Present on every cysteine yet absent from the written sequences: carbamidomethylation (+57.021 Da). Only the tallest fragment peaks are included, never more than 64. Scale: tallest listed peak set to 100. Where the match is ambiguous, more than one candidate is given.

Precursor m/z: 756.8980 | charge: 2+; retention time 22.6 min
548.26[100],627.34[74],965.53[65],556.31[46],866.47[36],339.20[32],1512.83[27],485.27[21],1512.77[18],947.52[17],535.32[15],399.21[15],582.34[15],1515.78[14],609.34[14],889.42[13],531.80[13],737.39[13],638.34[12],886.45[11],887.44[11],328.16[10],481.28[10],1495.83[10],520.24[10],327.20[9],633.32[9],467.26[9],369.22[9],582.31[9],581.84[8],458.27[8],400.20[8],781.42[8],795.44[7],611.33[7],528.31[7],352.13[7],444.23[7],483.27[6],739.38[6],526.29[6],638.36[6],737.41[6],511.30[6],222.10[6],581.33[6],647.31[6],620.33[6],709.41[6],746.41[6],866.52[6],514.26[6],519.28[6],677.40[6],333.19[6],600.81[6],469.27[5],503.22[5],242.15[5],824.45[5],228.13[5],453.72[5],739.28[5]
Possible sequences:
#1 ALATGAAAPAAVPVMAM - 90%
PTMs: none
Calculated mass: 1511.7840 Da
Error: -1.7 ppm
Cleavages seen: 7 of 16
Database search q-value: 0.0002
Source protein: Alpha-2-macroglobulin domain protein (Amuc_1565, B2ULJ9)
Position in protein: 1272-1288
Cleavage: one end was not made by the enzyme
Residues whose order the peaks leave open: A1-A6, P9-A10, P13-V14, M15-M17
What each peak is:
y3	352.13
y5	548.26
y9	886.45
b6	485.27
b7	556.31
b8	627.34
b10	795.44
b11	866.47
b12	965.53
b4-H2O	339.20
b6-H2O	467.26
b8-H2O	609.34
b12-H2O	947.52
a7	528.31
internal AAV	242.15
internal PVMA	399.21
internal PAAVPV	535.32

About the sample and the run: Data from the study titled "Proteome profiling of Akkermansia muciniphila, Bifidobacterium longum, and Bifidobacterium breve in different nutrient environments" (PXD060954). Organism: Akkermansia muciniphila ATCC BAA-835. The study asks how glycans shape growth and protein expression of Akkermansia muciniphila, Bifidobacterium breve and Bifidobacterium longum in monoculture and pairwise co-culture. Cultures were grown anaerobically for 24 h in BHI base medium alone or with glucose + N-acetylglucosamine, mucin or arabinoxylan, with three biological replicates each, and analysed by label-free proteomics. The sample: strain: ATCC BAA-835; treatment: monoculture; medium: BHI base medium; material: cell pellet; time: 24 h. Digestion protease: trypsin. Spectra were acquired on timsTOF Pro.